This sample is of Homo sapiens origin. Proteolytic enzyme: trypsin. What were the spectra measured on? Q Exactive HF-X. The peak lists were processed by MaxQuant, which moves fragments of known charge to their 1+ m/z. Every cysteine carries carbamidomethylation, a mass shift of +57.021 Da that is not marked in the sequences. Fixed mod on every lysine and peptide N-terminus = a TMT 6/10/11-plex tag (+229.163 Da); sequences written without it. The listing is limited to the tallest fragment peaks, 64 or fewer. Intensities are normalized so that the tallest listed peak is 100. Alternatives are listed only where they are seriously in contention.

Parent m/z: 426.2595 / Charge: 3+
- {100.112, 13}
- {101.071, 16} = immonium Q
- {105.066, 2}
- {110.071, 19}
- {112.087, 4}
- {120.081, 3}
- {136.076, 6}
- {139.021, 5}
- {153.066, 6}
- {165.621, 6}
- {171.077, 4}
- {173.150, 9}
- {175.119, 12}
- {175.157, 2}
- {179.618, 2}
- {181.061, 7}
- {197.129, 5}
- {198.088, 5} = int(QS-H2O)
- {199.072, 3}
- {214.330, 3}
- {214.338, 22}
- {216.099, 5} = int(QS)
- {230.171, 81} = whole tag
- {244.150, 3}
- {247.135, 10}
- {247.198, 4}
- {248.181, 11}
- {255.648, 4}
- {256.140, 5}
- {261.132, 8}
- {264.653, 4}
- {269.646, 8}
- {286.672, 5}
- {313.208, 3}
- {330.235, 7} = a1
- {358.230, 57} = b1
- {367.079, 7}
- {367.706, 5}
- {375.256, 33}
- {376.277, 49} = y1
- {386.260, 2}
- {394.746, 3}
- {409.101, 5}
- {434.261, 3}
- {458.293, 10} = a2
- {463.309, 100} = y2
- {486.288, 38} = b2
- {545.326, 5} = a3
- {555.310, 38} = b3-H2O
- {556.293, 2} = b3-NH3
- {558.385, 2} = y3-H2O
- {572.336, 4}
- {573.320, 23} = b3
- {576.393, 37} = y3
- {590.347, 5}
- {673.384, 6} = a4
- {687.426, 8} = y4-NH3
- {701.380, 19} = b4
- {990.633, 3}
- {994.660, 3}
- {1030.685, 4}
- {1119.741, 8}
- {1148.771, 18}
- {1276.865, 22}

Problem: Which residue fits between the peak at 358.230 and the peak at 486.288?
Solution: They sit 128.058 apart, and that matches glutamine (Q) (residue mass 128.059).

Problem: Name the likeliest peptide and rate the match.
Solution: QQSQLSK
Assignment confidence: 0.99